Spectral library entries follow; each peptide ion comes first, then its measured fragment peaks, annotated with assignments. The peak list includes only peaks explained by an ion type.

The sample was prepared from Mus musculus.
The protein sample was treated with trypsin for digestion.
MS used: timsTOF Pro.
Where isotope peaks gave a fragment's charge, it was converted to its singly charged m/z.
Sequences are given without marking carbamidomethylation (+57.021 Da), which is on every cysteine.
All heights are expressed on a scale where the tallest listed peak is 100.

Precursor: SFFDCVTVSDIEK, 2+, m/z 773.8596
207.113 12 a2
403.179 10 int TVSD
423.129 18 int FDC
445.188 8 int SDIE
504.263 32 y4
591.297 76 y5
690.361 44 y6
791.408 100 y7
890.478 57 y8
1050.514 50 y9
1165.552 19 y10
1312.601 43 y11
How sure: 0.99

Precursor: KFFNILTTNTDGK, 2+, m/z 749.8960
319.162 22 y3
520.250 30 b4-17
650.369 22 b5
736.338 62 y7
741.392 38 parent-17(2+)
847.471 30 b7-17
849.430 93 y8
962.503 100 y9
965.548 19 b8
1076.560 58 y10
1223.629 91 y11
How sure: 0.99

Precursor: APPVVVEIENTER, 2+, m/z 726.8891
296.195 9 int PVV
464.287 23 b5
519.248 12 y4
682.372 11 y12-18(2+)
761.382 15 y6
971.484 11 y8-18
989.496 31 y8
1088.554 23 y9
1284.678 21 y11
1381.738 100 y12
How sure: 0.99